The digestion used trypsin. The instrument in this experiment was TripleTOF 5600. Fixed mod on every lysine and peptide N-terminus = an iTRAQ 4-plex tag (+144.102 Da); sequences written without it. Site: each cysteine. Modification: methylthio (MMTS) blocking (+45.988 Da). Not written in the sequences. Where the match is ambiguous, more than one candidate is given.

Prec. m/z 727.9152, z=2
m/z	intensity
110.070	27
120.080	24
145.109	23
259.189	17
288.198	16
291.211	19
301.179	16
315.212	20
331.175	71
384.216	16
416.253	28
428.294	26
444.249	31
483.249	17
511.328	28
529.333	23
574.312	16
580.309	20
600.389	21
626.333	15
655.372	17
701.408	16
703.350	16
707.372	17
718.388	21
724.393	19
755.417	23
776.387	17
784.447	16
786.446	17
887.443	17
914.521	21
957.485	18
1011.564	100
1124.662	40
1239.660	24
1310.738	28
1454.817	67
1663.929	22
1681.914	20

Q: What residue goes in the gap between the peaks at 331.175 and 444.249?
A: The residue mass of leucine or isoleucine (L/I) is 113.084, which matches the gap of 113.074.

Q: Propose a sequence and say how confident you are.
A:
1. ADLPQWAQILR (prob. 0.99)

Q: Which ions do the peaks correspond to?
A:
| m/z | ion |
|---|---|
| 145.109 | intact tag |
| 288.198 | y_2 |
| 331.175 | b_2 |
| 444.249 | b_3 |
| 600.389 | y_5 |
| 914.521 | y_7 |
| 1011.564 | y_8 |
| 1124.662 | y_9 |
| 1239.660 | y_10 |
| 1454.817 | prec |

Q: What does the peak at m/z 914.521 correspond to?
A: It is y_7 at m/z 914.521: the last 7 residues (QWAQILR), charge 1+.

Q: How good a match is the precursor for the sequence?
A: The m/z should be 727.9154 in theory, so the error is -0.3 ppm.

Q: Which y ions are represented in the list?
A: y2, y5, y7, y8, y9 and y10.

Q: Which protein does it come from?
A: Chromosome partitioning protein ParA (DN052_00100, A0A2W1KIE3), residues 191 to 201.